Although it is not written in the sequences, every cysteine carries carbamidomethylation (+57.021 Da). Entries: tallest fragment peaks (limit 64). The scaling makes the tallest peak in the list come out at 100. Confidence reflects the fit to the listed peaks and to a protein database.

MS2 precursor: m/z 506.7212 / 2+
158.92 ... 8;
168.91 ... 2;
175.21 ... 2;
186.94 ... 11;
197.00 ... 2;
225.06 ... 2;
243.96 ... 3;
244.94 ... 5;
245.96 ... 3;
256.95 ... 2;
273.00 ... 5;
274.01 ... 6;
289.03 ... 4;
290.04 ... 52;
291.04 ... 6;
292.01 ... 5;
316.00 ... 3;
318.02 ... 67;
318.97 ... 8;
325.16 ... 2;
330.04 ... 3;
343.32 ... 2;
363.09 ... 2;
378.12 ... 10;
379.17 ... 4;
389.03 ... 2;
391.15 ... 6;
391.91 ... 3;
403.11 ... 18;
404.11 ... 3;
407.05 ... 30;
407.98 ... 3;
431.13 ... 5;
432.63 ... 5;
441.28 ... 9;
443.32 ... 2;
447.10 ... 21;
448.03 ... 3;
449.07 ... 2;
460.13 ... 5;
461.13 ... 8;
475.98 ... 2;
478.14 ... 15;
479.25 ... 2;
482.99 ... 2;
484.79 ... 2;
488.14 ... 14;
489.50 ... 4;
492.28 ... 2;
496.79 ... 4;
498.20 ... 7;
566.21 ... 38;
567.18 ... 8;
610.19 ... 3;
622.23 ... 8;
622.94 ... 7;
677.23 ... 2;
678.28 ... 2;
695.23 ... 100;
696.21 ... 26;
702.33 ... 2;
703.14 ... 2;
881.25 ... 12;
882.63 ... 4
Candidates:
  MWEYNNR: 0.99
Formula: C44H61N13O13S; Calculated mass: 1011.4233 Da; Error: +4.5 ppm; Intensity explained: 61%; Cleavages seen: 5 of 6; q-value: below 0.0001; Species: Escherichia coli; Precursor neutral mass: 1011.428 Da
Marked peaks:
289.03 y2+
403.11 y3+
566.21 y4+
695.23 y5+
881.25 y6+
441.28 y6++
318.02 b2+
447.10 b3+
610.19 b4+
677.23 y5-H2O+
290.04 a2+
158.92 immonium W
404.11 y3+ 13C
448.03 b3+ 13C
567.18 y4+ 13C
696.21 y5+ 13C

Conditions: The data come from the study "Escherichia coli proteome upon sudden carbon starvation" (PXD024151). Organism(s): Escherichia coli. Sample details: material: cells. Protease: trypsin. Data were collected with CID fragmentation on LTQ Orbitrap Elite. Low-resolution MS/MS; allow 0.5 m/z on fragment masses.